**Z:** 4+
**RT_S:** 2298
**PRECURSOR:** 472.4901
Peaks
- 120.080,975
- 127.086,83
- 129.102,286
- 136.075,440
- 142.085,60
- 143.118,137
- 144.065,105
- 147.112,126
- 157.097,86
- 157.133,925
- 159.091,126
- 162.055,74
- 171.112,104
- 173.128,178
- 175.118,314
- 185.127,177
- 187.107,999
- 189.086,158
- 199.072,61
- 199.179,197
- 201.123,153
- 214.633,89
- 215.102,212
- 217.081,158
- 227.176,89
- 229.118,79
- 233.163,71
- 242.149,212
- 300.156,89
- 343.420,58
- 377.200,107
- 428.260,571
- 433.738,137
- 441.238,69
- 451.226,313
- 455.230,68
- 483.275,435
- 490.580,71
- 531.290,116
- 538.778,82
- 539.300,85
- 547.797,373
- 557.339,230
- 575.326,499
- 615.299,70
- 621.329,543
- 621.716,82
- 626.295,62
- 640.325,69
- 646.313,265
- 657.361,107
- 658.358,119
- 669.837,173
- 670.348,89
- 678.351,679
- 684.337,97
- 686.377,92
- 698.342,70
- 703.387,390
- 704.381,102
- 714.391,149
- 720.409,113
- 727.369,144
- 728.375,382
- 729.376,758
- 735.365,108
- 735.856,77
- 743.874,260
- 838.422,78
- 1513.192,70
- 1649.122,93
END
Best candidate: ALDTMNFEVIHGRPMR
Estimated probability: 99%
Precursor error: +1.2 ppm
Protein match: Polyadenylate-binding protein (pab-2, Q19579)
Species: Caenorhabditis elegans
Observed mass: 1885.931 Da
Stretches of unproven order: A1-L2, H11-G12, R13-M15
Peak identities:
ion	m/z
immonium F	120.080
a2	157.133
y1	175.118
b2	185.127
y4(3+)	187.107
internal-DT-CO	189.086
internal-DT-H2O	199.072
internal-LD-CO	201.123
internal-DT	217.081
internal-LD	229.118
b3	300.156
y6(2+)	377.200
y7(2+)	433.738
y8(2+)	483.275
y9(2+)	547.797
y10(2+)	621.329
y11-NH3(2+)	669.837
y11(2+)	678.351
y12-NH3(2+)	735.365
y12(2+)	743.874

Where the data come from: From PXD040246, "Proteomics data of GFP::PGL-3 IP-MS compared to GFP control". The sample material stems from Caenorhabditis elegans. Conditions of this sample: material: embryos; treatment: heat stress (26 °C); extract: GFP-Trap immunoprecipitation. The proteins had been digested by trypsin. The measurements used Orbitrap Exploris 480 as the mass spectrometer and HCD for fragmentation.